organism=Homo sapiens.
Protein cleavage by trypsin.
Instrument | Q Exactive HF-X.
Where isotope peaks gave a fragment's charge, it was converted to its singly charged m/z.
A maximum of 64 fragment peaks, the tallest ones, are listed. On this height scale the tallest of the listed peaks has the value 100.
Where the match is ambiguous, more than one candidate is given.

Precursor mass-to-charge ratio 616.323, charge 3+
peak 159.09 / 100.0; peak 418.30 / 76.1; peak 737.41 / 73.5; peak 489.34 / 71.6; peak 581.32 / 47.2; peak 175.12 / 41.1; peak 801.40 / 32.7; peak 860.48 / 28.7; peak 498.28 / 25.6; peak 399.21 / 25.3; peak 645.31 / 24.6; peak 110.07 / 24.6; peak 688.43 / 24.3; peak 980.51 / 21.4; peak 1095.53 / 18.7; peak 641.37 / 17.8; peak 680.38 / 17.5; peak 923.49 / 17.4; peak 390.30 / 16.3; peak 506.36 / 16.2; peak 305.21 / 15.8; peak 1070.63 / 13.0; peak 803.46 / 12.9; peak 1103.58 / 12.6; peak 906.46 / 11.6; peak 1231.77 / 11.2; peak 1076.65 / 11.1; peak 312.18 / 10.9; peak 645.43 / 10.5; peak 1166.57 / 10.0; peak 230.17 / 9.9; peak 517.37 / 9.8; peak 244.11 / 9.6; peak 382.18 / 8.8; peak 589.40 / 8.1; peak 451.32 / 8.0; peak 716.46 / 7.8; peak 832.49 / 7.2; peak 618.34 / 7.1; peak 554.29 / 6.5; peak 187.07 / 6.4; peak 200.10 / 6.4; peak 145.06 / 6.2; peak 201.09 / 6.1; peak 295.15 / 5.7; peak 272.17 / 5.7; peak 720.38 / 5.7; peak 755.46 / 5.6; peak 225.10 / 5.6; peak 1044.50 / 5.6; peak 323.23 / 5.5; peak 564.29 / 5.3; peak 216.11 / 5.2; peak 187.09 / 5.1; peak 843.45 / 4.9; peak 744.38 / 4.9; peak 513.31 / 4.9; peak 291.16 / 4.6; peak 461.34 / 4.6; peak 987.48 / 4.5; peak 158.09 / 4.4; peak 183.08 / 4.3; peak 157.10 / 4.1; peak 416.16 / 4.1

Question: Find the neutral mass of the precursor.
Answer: The calculation (m/z − 1.00728) × 3 returns 1845.947 Da.

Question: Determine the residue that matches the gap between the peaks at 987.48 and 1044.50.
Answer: The residue mass of glycine (G) is 57.02, which matches the gap of 57.02.

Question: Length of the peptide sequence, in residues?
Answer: The peptide is 14 residues long.

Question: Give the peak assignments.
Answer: y1 +R 175.12, y2 +H 312.18, y3 +S 399.21, y4 +V 498.28, y5 +M[Oxidation] 645.31, y6 +V 744.38, y7 +G 801.40, y8 +W 987.48, y9 +G 1044.50, b1 +[TMTpro]-L 418.30, b2 +A 489.34, b4 +QA 688.43, b5 +N[Deamidated] 803.46, b6 +G 860.48, b8 +WG 1103.58, y1-NH3 158.09, y2-NH3 295.15, y3-NH3 382.18, y5-CH4SO 581.32, y6-CH4SO 680.38, y7-CH4SO 737.41, y8-CH4SO 923.49, y9-CH4SO 980.51, y10-CH4SO 1095.53, y11-CH4SO 1166.57, b6-NH3 843.45, a1 390.30, a2 461.34, a3 589.40, a6 832.49, int. GV 157.10, int. AN[Deamidated] 187.07, int. AQ 200.10, int. GW-CO 216.11, int. SH 225.10, int. GW 244.11, int. N[Deamidated]GWG 416.16, Imm-H 110.07, Imm-W 159.09, whole tag 305.21

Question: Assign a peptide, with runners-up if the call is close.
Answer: [TMTpro]-LAQAN[Deamidated]GWGVM[Oxidation]VSHR (confidence 99%)

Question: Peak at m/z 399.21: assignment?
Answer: The ion y3 accounts for m/z 399.21: the last 3 residues (SHR), charge 1+.